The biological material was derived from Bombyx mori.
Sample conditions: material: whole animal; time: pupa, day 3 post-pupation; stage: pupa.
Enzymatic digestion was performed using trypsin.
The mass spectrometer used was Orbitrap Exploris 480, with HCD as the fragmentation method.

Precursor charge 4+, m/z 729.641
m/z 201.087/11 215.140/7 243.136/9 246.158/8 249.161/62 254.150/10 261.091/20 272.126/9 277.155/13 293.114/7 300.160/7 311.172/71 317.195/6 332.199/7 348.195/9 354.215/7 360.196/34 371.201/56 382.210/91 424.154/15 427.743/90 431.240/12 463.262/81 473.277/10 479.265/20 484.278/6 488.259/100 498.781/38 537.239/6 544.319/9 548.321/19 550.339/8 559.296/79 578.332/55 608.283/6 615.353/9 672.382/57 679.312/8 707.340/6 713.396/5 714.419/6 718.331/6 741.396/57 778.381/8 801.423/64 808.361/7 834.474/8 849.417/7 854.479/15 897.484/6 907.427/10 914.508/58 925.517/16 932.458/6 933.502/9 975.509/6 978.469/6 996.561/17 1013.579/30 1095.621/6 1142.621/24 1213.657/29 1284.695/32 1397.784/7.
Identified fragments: 246.16 [y_2 +AR] | 317.20 [y_3 +A] | 431.24 [y_4 +N] | 488.26 [y_5 +G] | 559.30 [y_6 +A] | 672.38 [y_7 +L] | 801.42 [y_8 +E] | 914.51 [y_9 +L] | 1013.58 [y_10 +V] | 1142.62 [y_11 +E] | 1213.66 [y_12 +A] | 1284.70 [y_13 +A] | 1397.78 [y_14 +L] | 254.15 [b_3 +(+26.02)-VGA] | 311.17 [b_4 +G] | 382.21 [b_5 +A] | 479.27 [b_6 +P] | 578.33 [b_7 +V] | 741.40 [b_8 +Y] | 854.48 [b_9 +L] | 925.52 [b_10 +A] | 996.56 [b_11 +A] | 1095.62 [b_12 +V] | 897.48 [y_9-NH3] | 498.78 [y_10-NH3(2+)] | 354.22 [a_5] | 550.34 [a_7] | 713.40 [a_8] | 201.09 [internal AE] | 215.14 [internal LE-CO] | 243.14 [internal LE] | 249.16 [internal YL-CO] | 261.09 [internal ME] | 272.13 [internal AAE] | 277.16 [internal YL] | 293.11 [internal EY] | 348.20 [internal YLA] | 360.20 [internal PVY] | 424.15 [internal MEY] | 473.28 [internal PVYL] | 537.24 [internal MEYL] | 544.32 [internal PVYLA] | 615.35 [internal PVYLAA]
Best candidate: (+26.02)-VGAGAPVYLAAVMEYLAAEVLELAGNAAR
Conf.: very likely
Also possible: none found
Mods: an acetaldehyde adduct on the N-terminus
Monoisotopic mass: 2914.5263 Da
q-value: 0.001
Order not fixed by the main ion series: V1-A3, M13-Y15, A28-R29